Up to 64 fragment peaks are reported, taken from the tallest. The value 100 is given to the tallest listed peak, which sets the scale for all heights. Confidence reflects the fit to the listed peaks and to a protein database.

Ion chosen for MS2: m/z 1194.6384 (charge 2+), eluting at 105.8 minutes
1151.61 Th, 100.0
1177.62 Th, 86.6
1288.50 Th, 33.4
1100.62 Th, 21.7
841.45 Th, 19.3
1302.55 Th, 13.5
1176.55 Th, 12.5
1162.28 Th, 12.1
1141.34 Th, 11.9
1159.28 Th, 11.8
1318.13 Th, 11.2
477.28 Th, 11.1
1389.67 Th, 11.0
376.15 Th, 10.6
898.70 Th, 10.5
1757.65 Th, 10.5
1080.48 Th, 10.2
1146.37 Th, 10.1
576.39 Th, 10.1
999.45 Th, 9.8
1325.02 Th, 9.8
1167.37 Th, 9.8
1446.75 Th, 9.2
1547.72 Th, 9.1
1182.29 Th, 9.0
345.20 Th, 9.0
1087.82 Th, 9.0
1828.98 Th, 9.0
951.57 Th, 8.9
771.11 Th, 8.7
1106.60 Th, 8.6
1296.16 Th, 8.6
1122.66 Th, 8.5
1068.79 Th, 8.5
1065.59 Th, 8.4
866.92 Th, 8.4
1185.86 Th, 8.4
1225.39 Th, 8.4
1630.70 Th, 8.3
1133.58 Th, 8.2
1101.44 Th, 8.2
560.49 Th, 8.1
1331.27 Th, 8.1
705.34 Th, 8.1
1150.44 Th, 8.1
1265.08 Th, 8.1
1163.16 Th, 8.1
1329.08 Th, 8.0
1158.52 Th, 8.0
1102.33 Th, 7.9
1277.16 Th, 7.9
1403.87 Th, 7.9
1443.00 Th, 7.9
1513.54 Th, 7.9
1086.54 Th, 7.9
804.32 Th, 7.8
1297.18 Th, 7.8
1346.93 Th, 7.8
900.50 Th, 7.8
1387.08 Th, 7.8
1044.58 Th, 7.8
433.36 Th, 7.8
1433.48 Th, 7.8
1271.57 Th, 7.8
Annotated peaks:
  1288.50 b(11)
  1100.62 y(9)
  841.45 y(6)
  1302.55 y(11)
  1389.67 y(12)
  376.15 y(1)
  1757.65 b(16)
  999.45 b(8)
  1547.72 b(14)
  345.20 b(1)
  1828.98 y(16)
  866.92 y(15)++
  1185.86 prec-H2O++
  1101.44 y(9) isotope
  1086.54 b(9)
  900.50 b(7)
  1271.57 b(11)-NH3
Top hit: (tmt)-N(deam)GASPNEVSSDGTTPLAIAK(tmt) (confidence 0.80); or (tmt)-NGASPN(deam)EVSSDGTTPLAIAK(tmt) (confidence 0.15)
From protein: Ankyrin-1 (ANK1, P16157)
Protein's organism: Homo sapiens

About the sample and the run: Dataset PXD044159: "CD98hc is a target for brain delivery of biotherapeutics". The biological material was derived from Homo sapiens. For digestion, trypsin was used. Which instrument and fragmentation? Orbitrap Fusion and CID. Fragment masses are of low resolution, good to about 0.5 m/z.